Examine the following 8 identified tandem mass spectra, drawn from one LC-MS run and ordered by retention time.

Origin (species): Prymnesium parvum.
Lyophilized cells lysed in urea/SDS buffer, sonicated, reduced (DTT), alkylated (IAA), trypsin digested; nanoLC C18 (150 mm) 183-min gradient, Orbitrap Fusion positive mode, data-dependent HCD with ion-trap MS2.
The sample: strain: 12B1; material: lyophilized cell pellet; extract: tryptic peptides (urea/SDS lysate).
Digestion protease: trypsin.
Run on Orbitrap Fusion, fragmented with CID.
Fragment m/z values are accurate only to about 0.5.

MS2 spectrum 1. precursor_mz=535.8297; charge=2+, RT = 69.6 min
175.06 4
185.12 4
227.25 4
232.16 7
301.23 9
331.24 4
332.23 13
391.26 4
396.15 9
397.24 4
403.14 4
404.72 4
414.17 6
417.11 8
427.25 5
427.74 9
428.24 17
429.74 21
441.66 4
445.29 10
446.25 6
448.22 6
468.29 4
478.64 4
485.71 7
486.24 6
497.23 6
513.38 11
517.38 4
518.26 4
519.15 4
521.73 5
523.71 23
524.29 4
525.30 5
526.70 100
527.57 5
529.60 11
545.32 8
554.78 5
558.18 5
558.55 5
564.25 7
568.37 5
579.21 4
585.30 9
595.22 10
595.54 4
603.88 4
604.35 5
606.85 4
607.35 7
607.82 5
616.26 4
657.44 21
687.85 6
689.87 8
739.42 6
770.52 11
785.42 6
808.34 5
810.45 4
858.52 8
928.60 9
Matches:
1. AAGTLVILGAGK [very strong, 99%]
Precursor error: -4.4 ppm
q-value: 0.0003
What each peak is:
175.06 4 ?
185.12 4 ?
227.25 4 ?
232.16 7 ?
301.23 9 b4
331.24 4 ?
332.23 13 y4
391.26 4 ?
396.15 9 b5-H2O
397.24 4 ?
403.14 4 ?
404.72 4 ?
414.17 6 b5
417.11 8 ?
427.25 5 ?
427.74 9 ?
428.24 17 y5-NH3
429.74 21 ?
441.66 4 ?
445.29 10 y5
446.25 6 ?
448.22 6 ?
468.29 4 ?
478.64 4 ?
485.71 7 ?
486.24 6 ?
497.23 6 ?
513.38 11 b6
517.38 4 ?
518.26 4 ?
519.15 4 ?
521.73 5 ?
523.71 23 ?
524.29 4 ?
525.30 5 ?
526.70 100 p-H2O^2+
527.57 5 ?
529.60 11 ?
545.32 8 ?
554.78 5 ?
558.18 5 ?
558.55 5 ?
564.25 7 ?
568.37 5 ?
579.21 4 ?
585.30 9 ?
595.22 10 ?
595.54 4 ?
603.88 4 ?
604.35 5 ?
606.85 4 ?
607.35 7 ?
607.82 5 ?
616.26 4 ?
657.44 21 y7
687.85 6 ?
689.87 8 ?
739.42 6 b8
770.52 11 y8
785.42 6 ?
808.34 5 ?
810.45 4 ?
858.52 8 ?
928.60 9 y10

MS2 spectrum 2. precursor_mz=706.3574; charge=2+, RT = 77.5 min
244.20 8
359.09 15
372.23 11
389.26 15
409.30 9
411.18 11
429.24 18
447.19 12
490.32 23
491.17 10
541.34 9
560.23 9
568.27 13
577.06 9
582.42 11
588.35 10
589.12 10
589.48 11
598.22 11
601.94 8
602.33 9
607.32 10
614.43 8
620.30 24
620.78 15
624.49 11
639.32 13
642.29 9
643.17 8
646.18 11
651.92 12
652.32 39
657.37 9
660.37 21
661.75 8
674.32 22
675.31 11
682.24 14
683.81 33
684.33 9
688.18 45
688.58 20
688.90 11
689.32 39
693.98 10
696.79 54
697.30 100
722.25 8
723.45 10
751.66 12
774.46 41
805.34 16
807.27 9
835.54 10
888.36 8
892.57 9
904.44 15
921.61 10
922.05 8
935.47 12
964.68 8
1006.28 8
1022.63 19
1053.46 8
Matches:
1. EIM[Oxidation]TFNAVTLEK [very strong, 99%]
Precursor error: -4.4 ppm
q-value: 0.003
What each peak is:
244.20 8 ?
359.09 15 ?
372.23 11 y3-NH3 or b3-H2O
389.26 15 y3
409.30 9 ?
411.18 11 ?
429.24 18 ?
447.19 12 ?
490.32 23 y4
491.17 10 ?
541.34 9 ?
560.23 9 ?
568.27 13 ?
577.06 9 ?
582.42 11 ?
588.35 10 ?
589.12 10 ?
589.48 11 y5
598.22 11 ?
601.94 8 ?
602.33 9 ?
607.32 10 ?
614.43 8 ?
620.30 24 b5-H2O
620.78 15 ?
624.49 11 ?
639.32 13 ?
642.29 9 ?
643.17 8 ?
646.18 11 ?
651.92 12 ?
652.32 39 ?
657.37 9 ?
660.37 21 y6
661.75 8 ?
674.32 22 ?
675.31 11 ?
682.24 14 ?
683.81 33 ?
684.33 9 ?
688.18 45 ?
688.58 20 ?
688.90 11 ?
689.32 39 ?
693.98 10 ?
696.79 54 ?
697.30 100 p-H2O^2+
722.25 8 ?
723.45 10 ?
751.66 12 ?
774.46 41 y7
805.34 16 b7-H2O
807.27 9 ?
835.54 10 ?
888.36 8 ?
892.57 9 ?
904.44 15 b8-H2O
921.61 10 y8
922.05 8 ?
935.47 12 ?
964.68 8 ?
1006.28 8 ?
1022.63 19 y9
1053.46 8 ?

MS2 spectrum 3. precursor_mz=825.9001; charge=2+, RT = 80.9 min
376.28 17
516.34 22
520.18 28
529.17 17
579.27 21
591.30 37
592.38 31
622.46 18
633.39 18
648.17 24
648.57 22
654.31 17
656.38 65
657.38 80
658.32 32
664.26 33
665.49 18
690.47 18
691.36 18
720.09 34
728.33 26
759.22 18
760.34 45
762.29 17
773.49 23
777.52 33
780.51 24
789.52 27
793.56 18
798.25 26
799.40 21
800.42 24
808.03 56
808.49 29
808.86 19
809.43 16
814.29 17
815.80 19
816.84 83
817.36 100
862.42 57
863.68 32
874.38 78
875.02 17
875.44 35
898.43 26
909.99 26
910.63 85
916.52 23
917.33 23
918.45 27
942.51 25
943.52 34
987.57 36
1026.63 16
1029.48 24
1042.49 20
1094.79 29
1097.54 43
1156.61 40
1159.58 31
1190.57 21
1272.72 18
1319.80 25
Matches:
1. YTNLGDLPSVATEDR [very strong, 99%]
Precursor error: -2.4 ppm
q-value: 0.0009
What each peak is:
376.28 17 ?
516.34 22 ?
520.18 28 y4
529.17 17 ?
579.27 21 ?
591.30 37 y5
592.38 31 ?
622.46 18 ?
633.39 18 ?
648.17 24 ?
648.57 22 ?
654.31 17 ?
656.38 65 ?
657.38 80 ?
658.32 32 ?
664.26 33 b6
665.49 18 ?
690.47 18 y6
691.36 18 ?
720.09 34 ?
728.33 26 ?
759.22 18 ?
760.34 45 ?
762.29 17 ?
773.49 23 ?
777.52 33 y7
780.51 24 ?
789.52 27 ?
793.56 18 ?
798.25 26 ?
799.40 21 ?
800.42 24 ?
808.03 56 ?
808.49 29 ?
808.86 19 ?
809.43 16 ?
814.29 17 ?
815.80 19 ?
816.84 83 ?
817.36 100 p-H2O^2+
862.42 57 ?
863.68 32 ?
874.38 78 y8
875.02 17 ?
875.44 35 ?
898.43 26 ?
909.99 26 ?
910.63 85 ?
916.52 23 ?
917.33 23 ?
918.45 27 ?
942.51 25 ?
943.52 34 b9-H2O
987.57 36 y9
1026.63 16 ?
1029.48 24 ?
1042.49 20 b10-H2O
1094.79 29 ?
1097.54 43 ?
1156.61 40 ?
1159.58 31 y11
1190.57 21 ?
1272.72 18 y12
1319.80 25 ?

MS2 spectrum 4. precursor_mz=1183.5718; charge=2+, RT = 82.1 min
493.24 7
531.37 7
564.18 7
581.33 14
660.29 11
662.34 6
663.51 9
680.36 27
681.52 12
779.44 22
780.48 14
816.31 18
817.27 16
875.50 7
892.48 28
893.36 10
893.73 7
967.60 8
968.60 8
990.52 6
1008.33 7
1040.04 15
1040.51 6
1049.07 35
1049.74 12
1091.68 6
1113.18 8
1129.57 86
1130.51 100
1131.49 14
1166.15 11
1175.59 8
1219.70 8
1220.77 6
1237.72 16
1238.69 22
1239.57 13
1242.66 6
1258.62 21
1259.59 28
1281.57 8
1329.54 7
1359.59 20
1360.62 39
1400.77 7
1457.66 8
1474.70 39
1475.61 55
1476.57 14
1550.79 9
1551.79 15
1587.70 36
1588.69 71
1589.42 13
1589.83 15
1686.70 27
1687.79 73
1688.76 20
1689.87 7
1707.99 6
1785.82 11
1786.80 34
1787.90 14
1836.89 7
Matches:
1. AAGAPNVVVLDTEPTDGVESDGPR [strong, 90%]
Precursor error: -4.5 ppm
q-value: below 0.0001
What each peak is:
493.24 7 ?
531.37 7 y5
564.18 7 b7-NH3
581.33 14 b7
660.29 11 y6
662.34 6 b8-H2O
663.51 9 b8-NH3
680.36 27 b8
681.52 12 b8 13C
779.44 22 b9
780.48 14 b9 13C
816.31 18 y8
817.27 16 ?
875.50 7 b10-NH3
892.48 28 b10
893.36 10 b10 13C
893.73 7 ?
967.60 8 ?
968.60 8 ?
990.52 6 b11-NH3
1008.33 7 ?
1040.04 15 ?
1040.51 6 ?
1049.07 35 ?
1049.74 12 ?
1091.68 6 b12-NH3
1113.18 8 ?
1129.57 86 y11
1130.51 100 ?
1131.49 14 ?
1166.15 11 ?
1175.59 8 ?
1219.70 8 b13-H2O
1220.77 6 b13-H2O 13C
1237.72 16 b13
1238.69 22 ?
1239.57 13 ?
1242.66 6 ?
1258.62 21 y12
1259.59 28 ?
1281.57 8 ?
1329.54 7 ?
1359.59 20 y13
1360.62 39 ?
1400.77 7 ?
1457.66 8 y14-NH3
1474.70 39 y14
1475.61 55 ?
1476.57 14 ?
1550.79 9 b16
1551.79 15 ?
1587.70 36 y15
1588.69 71 ?
1589.42 13 ?
1589.83 15 ?
1686.70 27 y16
1687.79 73 ?
1688.76 20 ?
1689.87 7 ?
1707.99 6 ?
1785.82 11 y17
1786.80 34 ?
1787.90 14 ?
1836.89 7 ?

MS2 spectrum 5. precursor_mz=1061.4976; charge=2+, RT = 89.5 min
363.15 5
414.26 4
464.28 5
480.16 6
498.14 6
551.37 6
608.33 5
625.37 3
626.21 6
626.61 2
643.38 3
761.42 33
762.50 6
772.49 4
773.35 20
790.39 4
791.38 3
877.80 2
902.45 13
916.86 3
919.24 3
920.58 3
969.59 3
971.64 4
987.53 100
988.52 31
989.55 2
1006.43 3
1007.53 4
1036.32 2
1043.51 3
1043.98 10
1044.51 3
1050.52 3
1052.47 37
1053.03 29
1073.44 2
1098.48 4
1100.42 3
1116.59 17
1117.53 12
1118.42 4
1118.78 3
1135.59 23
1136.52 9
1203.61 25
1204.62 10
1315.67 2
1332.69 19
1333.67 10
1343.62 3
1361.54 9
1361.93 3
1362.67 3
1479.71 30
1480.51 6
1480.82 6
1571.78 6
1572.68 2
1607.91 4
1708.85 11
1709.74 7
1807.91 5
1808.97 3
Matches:
1. QWVTQFESEPEPLSTSEK [very strong, 99%]
Precursor error: -4.5 ppm
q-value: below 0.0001
What each peak is:
363.15 5 y3
414.26 4 b3
464.28 5 y4
480.16 6 ?
498.14 6 b4-NH3
551.37 6 y5
608.33 5 ?
625.37 3 b5-H2O
626.21 6 b5-NH3
626.61 2 ?
643.38 3 b5
761.42 33 y7
762.50 6 ?
772.49 4 b6-H2O
773.35 20 b6-NH3
790.39 4 b6
791.38 3 b6 13C
877.80 2 ?
902.45 13 b7-NH3
916.86 3 ?
919.24 3 ?
920.58 3 ?
969.59 3 y9-H2O
971.64 4 ?
987.53 100 y9
988.52 31 y9 13C
989.55 2 ?
1006.43 3 b8
1007.53 4 ?
1036.32 2 ?
1043.51 3 ?
1043.98 10 ?
1044.51 3 ?
1050.52 3 ?
1052.47 37 p-H2O^2+
1053.03 29 ?
1073.44 2 ?
1098.48 4 y10-H2O
1100.42 3 ?
1116.59 17 y10
1117.53 12 ?
1118.42 4 ?
1118.78 3 ?
1135.59 23 b9
1136.52 9 b9 13C
1203.61 25 y11
1204.62 10 y11 13C
1315.67 2 y12-NH3
1332.69 19 y12
1333.67 10 y12 13C
1343.62 3 b11-H2O
1361.54 9 b11
1361.93 3 ?
1362.67 3 ?
1479.71 30 y13
1480.51 6 y13 13C
1480.82 6 ?
1571.78 6 b13
1572.68 2 b13 13C
1607.91 4 y14
1708.85 11 y15
1709.74 7 y15 13C
1807.91 5 y16
1808.97 3 y16 13C

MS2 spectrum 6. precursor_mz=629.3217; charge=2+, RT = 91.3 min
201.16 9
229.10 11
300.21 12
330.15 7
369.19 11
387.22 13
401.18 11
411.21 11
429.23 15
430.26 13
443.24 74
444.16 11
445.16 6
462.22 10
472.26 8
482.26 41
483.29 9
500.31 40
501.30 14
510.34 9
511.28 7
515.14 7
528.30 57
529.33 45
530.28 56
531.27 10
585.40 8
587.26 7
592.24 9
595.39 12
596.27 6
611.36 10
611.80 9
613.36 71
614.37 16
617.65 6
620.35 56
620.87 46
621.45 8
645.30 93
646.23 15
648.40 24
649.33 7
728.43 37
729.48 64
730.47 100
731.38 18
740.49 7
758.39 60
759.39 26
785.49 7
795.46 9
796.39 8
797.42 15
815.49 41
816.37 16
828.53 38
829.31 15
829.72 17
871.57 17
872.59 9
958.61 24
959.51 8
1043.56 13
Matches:
1. DLASLLDSPGNR [very strong, 99%]
Precursor error: -5.7 ppm
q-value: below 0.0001
What each peak is:
201.16 9 a2
229.10 11 b2
300.21 12 b3
330.15 7 ?
369.19 11 b4-H2O
387.22 13 b4
401.18 11 ?
411.21 11 ?
429.23 15 ?
430.26 13 ?
443.24 74 y4
444.16 11 y4 13C
445.16 6 ?
462.22 10 ?
472.26 8 a5
482.26 41 b5-H2O
483.29 9 b5-H2O 13C
500.31 40 b5
501.30 14 b5 13C
510.34 9 ?
511.28 7 ?
515.14 7 ?
528.30 57 ?
529.33 45 ?
530.28 56 y5
531.27 10 y5 13C
585.40 8 a6
587.26 7 ?
592.24 9 ?
595.39 12 b6-H2O
596.27 6 b6-H2O 13C
611.36 10 ?
611.80 9 ?
613.36 71 b6
614.37 16 b6 13C
617.65 6 ?
620.35 56 p-H2O^2+
620.87 46 ?
621.45 8 ?
645.30 93 y6
646.23 15 y6 13C
648.40 24 ?
649.33 7 ?
728.43 37 b7
729.48 64 ?
730.47 100 ?
731.38 18 ?
740.49 7 y7-H2O
758.39 60 y7
759.39 26 y7 13C
785.49 7 ?
795.46 9 ?
796.39 8 ?
797.42 15 b8-H2O
815.49 41 b8
816.37 16 b8 13C
828.53 38 ?
829.31 15 ?
829.72 17 ?
871.57 17 y8
872.59 9 y8 13C
958.61 24 y9
959.51 8 y9 13C
1043.56 13 ?

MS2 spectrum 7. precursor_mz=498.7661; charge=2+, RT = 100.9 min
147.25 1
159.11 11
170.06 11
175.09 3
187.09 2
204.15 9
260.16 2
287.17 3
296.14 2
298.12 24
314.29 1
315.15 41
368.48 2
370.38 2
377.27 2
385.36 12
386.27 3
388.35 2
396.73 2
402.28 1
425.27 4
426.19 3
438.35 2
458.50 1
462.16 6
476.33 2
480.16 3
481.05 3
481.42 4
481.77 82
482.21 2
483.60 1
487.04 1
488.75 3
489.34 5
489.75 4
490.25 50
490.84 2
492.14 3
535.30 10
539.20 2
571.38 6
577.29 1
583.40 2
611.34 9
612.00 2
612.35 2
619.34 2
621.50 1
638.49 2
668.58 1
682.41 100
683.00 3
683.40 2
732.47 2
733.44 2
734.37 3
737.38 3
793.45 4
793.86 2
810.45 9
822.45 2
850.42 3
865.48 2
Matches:
1. WQFFQLK [very strong, 99%]
Precursor error: -5.3 ppm
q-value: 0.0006
What each peak is:
147.25 1 ?
159.11 11 ?
170.06 11 ?
175.09 3 ?
187.09 2 ?
204.15 9 ?
260.16 2 ?
287.17 3 a2
296.14 2 ?
298.12 24 b2-NH3
314.29 1 ?
315.15 41 b2
368.48 2 ?
370.38 2 ?
377.27 2 ?
385.36 12 ?
386.27 3 ?
388.35 2 y3
396.73 2 ?
402.28 1 ?
425.27 4 ?
426.19 3 ?
438.35 2 ?
458.50 1 ?
462.16 6 b3
476.33 2 ?
480.16 3 ?
481.05 3 ?
481.42 4 ?
481.77 82 ?
482.21 2 ?
483.60 1 ?
487.04 1 ?
488.75 3 ?
489.34 5 ?
489.75 4 ?
490.25 50 p-H2O^2+
490.84 2 ?
492.14 3 ?
535.30 10 y4
539.20 2 ?
571.38 6 ?
577.29 1 ?
583.40 2 ?
611.34 9 ?
612.00 2 ?
612.35 2 ?
619.34 2 ?
621.50 1 ?
638.49 2 ?
668.58 1 ?
682.41 100 y5
683.00 3 ?
683.40 2 ?
732.47 2 ?
733.44 2 ?
734.37 3 ?
737.38 3 b5
793.45 4 y6-NH3
793.86 2 ?
810.45 9 y6
822.45 2 ?
850.42 3 b6
865.48 2 ?

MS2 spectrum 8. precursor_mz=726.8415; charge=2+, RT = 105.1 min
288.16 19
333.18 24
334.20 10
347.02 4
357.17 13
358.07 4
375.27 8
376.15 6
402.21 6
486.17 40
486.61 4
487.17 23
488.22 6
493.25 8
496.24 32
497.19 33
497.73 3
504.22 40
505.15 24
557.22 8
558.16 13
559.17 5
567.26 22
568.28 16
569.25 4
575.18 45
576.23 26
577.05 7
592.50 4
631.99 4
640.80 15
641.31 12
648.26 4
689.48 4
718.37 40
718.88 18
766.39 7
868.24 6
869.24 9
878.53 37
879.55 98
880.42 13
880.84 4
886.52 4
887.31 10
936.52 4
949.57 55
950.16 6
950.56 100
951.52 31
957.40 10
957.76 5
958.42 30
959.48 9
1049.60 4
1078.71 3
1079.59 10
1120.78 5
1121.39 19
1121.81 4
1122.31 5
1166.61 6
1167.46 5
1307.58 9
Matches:
1. [Acetyl]-MNSEAPTLAYWK [very strong, 99%]
Precursor error: -4.9 ppm
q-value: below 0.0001
What each peak is:
288.16 19 b2
333.18 24 y2
334.20 10 ?
347.02 4 ?
357.17 13 b3-H2O
358.07 4 ?
375.27 8 b3
376.15 6 ?
402.21 6 ?
486.17 40 b4-H2O
486.61 4 ?
487.17 23 ?
488.22 6 ?
493.25 8 ?
496.24 32 y3
497.19 33 ?
497.73 3 ?
504.22 40 b4
505.15 24 ?
557.22 8 b5-H2O
558.16 13 b5-NH3
559.17 5 b5-NH3 13C
567.26 22 y4
568.28 16 ?
569.25 4 ?
575.18 45 b5
576.23 26 ?
577.05 7 ?
592.50 4 ?
631.99 4 ?
640.80 15 y11^2+
641.31 12 ?
648.26 4 ?
689.48 4 ?
718.37 40 ?
718.88 18 ?
766.39 7 ?
868.24 6 ?
869.24 9 ?
878.53 37 y7
879.55 98 ?
880.42 13 ?
880.84 4 ?
886.52 4 b8
887.31 10 ?
936.52 4 ?
949.57 55 y8
950.16 6 ?
950.56 100 ?
951.52 31 ?
957.40 10 b9
957.76 5 ?
958.42 30 ?
959.48 9 ?
1049.60 4 ?
1078.71 3 y9
1079.59 10 ?
1120.78 5 ?
1121.39 19 ?
1121.81 4 ?
1122.31 5 ?
1166.61 6 ?
1167.46 5 ?
1307.58 9 ?